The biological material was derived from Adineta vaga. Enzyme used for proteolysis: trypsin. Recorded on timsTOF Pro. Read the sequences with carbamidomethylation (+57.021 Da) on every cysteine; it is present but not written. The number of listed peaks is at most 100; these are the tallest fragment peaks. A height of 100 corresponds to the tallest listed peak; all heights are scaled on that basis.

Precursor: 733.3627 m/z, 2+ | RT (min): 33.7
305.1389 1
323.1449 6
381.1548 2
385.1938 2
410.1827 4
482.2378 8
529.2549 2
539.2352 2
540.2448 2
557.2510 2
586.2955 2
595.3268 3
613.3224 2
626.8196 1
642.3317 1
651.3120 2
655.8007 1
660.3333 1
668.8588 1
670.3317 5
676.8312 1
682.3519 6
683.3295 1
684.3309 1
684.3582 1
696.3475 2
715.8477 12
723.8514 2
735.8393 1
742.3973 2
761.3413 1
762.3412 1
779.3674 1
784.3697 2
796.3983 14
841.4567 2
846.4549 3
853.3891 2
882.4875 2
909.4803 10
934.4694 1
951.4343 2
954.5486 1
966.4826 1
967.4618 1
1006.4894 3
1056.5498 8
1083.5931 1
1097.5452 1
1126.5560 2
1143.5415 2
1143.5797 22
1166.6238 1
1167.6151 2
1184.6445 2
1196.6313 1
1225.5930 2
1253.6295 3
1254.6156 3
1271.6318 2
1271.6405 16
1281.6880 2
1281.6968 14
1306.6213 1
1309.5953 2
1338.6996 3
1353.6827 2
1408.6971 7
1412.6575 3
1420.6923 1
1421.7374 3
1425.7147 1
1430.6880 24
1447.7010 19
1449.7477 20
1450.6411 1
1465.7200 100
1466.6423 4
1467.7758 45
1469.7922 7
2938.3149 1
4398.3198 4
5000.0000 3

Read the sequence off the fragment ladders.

The precursor at m/z 733.3627 with charge 2+ has a neutral mass of 1464.711 Da.

y ions: C-terminus first, starting mass water plus a proton (19.018):
y ion 482.2378: +463.2200 = a stretch that the mass alone does not identify
y ion 595.3268: +113.0890 = L/I
y ion 682.3519: +87.0251 = S
y ion 796.3983: +114.0464 = N
y ion 909.4803: +113.0820 = L/I
y ion 1056.5498: +147.0695 = F
y ion 1143.5797: +87.0299 = S
y ion 1271.6405: +128.0608 = Q
y ion 1408.6971: +137.0566 = H
Spacing between the final y ion and MH+: 57.02 = G

b fragments, read from the N-terminus, starting with one proton (1.007):
b ion 323.1449: +322.1376 = a stretch that the mass alone does not identify
b ion 410.1827: +87.0378 = S
b ion 557.2510: +147.0683 = F
b ion 670.3317: +113.0807 = L/I
b ion 784.3697: +114.0380 = N

Combined: GHQSFLNSL[gap 463.2200]. These steps give only the mass of each gap. L stands for leucine or isoleucine, which have the same mass.

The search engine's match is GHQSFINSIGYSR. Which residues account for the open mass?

463.2200: GYSR, 463.218 by calculation
Total: 1464.711 Da calculated, 1464.711 Da from the precursor.

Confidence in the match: 99%
Fragment ions: 482.2378 is y4, 595.3268 is y5, 682.3519 is y6, 796.3983 is y7, 909.4803 is y8, 1056.5498 is y9, 1143.5797 is y10, 1271.6405 is y11, 1408.6971 is y12, 323.1449 is b3, 410.1827 is b4, 557.2510 is b5, 670.3317 is b6, 784.3697 is b7, 779.3674 is y7-NH3, 1126.5560 is y10-NH3, 1253.6295 is y11-H2O, 1254.6156 is y11-NH3, 696.3475 is y12-NH3++, 305.1389 is b3-H2O, 539.2352 is b5-H2O, 853.3891 is b8-H2O, 966.4826 is b9-H2O, 967.4618 is b9-NH3, 529.2549 is a5, 1465.7200 is precursor